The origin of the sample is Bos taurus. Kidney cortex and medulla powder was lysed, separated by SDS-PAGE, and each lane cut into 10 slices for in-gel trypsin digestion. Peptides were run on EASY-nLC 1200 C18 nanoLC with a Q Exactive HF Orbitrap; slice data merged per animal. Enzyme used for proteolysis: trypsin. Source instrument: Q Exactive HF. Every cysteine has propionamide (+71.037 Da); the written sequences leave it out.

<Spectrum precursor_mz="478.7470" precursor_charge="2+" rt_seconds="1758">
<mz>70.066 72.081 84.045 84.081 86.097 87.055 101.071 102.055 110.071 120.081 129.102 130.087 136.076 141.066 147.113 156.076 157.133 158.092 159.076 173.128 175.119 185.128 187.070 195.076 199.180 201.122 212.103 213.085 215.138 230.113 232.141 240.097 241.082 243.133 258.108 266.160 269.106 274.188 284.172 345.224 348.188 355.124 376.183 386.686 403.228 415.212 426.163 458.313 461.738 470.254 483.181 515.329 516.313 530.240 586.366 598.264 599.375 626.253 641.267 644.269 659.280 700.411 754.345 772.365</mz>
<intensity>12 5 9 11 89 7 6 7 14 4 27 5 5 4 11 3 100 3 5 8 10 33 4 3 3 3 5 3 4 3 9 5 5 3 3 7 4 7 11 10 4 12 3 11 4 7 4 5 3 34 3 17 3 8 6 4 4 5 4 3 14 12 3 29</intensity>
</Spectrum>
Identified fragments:
147.113 y1
284.172 y2
415.212 y3
530.240 y4
659.280 y5
772.365 y6
386.686 y6^2
185.128 b2
129.102 y1-18
130.087 y1-17
266.160 y2-18
641.267 y5-18
157.133 a2
215.138 int LE-28
243.133 int LE
269.106 int MH
84.045 E-18 immonium
84.081 K-17 immonium
86.097 L/I immonium
102.055 E immonium
110.071 H immonium
Candidate: AILEDMHK
Assignment confidence: almost certain, 99%
Modifications: none
Calculated monoisotopic mass: 955.4797 Da
Mass error: -0.3 ppm
Intensity explained: 61%
Backbone bonds with an ion: 6 of 7
Species: Bos taurus
Order taken from the database: A1-I2